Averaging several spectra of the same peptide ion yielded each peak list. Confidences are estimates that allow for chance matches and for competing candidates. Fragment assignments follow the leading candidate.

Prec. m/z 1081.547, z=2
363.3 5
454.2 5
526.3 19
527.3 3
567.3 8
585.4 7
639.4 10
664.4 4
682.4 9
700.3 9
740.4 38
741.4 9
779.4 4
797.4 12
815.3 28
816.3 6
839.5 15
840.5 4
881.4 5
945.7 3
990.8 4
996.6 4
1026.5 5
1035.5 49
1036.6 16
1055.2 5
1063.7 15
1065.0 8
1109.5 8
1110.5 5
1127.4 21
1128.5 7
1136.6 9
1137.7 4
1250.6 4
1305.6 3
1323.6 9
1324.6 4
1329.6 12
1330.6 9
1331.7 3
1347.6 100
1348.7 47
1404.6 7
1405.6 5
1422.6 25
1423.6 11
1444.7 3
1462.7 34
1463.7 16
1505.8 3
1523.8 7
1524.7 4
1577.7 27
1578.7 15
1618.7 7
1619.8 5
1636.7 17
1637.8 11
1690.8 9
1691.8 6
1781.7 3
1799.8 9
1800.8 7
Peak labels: 363.3 = y3, 526.3 = y4, 639.4 = y5, 740.4 = y6, 839.5 = y7, 1035.5 = y9, 1136.6 = y10, 1250.6 = y11, 1347.6 = y12, 1462.7 = y13, 1577.7 = y14, 1690.8 = y15, 881.4 = y16^2+, 996.6 = y18^2+, 585.4 = b6, 700.3 = b7, 815.3 = b8, 1026.5 = b10, 1127.4 = b11, 1323.6 = b13, 1422.6 = b14, 1523.8 = b15, 1636.7 = b16, 1799.8 = b17, 1329.6 = y12-18, 1444.7 = y13-18, 454.2 = b5-18, 567.3 = b6-18, 682.4 = b7-18, 797.4 = b8-18, 1109.5 = b11-18, 1305.6 = b13-18, 1404.6 = b14-18, 1505.8 = b15-18, 1618.7 = b16-18, 1781.7 = b17-18, 527.3 = y4 M+1, 741.4 = y6 M+1, 816.3 = b8 M+1, 840.5 = y7 M+1, 1036.6 = y9 M+1, 1128.5 = b11 M+1, 1137.7 = y10 M+1, 1324.6 = b13 M+1, 1348.7 = y12 M+1, 1423.6 = b14 M+1, 1463.7 = y13 M+1, 1524.7 = b15 M+1, 1578.7 = y14 M+1, 1637.8 = b16 M+1, 1691.8 = y15 M+1, 1800.8 = b17 M+1
Top hit: GLTEALDDPNTPVVTIYSEK
Conf.: confident
Theoretical neutral mass: 2161.0790 Da; Cleavages seen: 14 of 19; Source protein: Sulfide:quinone oxidoreductase, mitochondrial (hmt2, O94284); Protein's organism: Schizosaccharomyces pombe

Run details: The material is from Schizosaccharomyces pombe. Peptides were fragmented with CID. Fragment masses are of low resolution, good to about 0.5 m/z.